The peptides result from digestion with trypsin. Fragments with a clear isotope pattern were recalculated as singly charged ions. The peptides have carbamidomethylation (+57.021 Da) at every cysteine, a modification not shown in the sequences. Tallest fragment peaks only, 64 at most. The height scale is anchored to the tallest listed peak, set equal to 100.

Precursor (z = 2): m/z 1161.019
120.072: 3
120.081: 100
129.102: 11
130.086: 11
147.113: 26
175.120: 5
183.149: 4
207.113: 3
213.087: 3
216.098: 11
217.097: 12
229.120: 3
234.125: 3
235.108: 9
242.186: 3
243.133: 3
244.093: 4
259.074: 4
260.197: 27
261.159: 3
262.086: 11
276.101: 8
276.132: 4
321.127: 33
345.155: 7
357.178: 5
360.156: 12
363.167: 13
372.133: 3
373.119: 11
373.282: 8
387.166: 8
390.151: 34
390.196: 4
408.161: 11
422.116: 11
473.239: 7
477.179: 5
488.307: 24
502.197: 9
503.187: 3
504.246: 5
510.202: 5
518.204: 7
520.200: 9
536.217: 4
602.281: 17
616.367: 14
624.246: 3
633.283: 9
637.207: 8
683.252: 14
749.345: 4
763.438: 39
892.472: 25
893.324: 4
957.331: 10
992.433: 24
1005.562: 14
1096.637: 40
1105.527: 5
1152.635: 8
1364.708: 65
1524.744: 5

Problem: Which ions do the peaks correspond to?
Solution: 147.113 y(1) +K | 260.197 y(2) +L | 373.282 y(3) +I | 488.307 y(4) +D | 616.367 y(5) +Q | 763.438 y(6) +F | 892.472 y(7) +E | 1005.562 y(8) +L | 1152.635 y(9) +F | 1364.708 y(11) +PD | 1524.744 y(12) +C | 321.127 b(2) +(ac)-MF | 408.161 b(3) +S | 536.217 b(4) +Q | 683.252 b(5) +M(ox) | 957.331 b(7) +NC | 129.102 y(1)-H2O | 130.086 y(1)-NH3 | 242.186 y(2)-H2O | 390.151 b(3)-H2O | 518.204 b(4)-H2O | 893.324 b(7)-CH4SO | 207.113 FS-CO internal | 213.087 PD internal | 216.098 SQ internal | 217.097 FS-H2O internal | 229.120 DI internal | 235.108 FS internal | 243.133 LE internal | 244.093 QD internal | 261.159 FL internal | 262.086 M(ox)N internal | 276.101 QM(ox) internal | 276.132 FQ internal | 345.155 FSQ-H2O internal | 357.178 QDI internal | 360.156 PDF internal | 363.167 FSQ internal | 372.133 NCP internal | 373.119 CPD internal | 422.116 M(ox)NC internal | 473.239 PDFL internal | 477.179 SQM(ox)N internal | 504.246 FQDI internal | 510.202 FSQM(ox) internal | 602.281 PDFLE internal | 120.081 Imm-F

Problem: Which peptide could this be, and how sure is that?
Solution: (ac)-MFSQM(ox)NCPDFLEFQDILK (0.99)

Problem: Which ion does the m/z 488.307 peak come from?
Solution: Peak m/z 488.307 -> y(4): the last 4 residues (DILK), charge 1+.

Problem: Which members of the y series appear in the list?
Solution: y1, y2, y3, y4, y5, y6, y7, y8, y9, y11 and y12.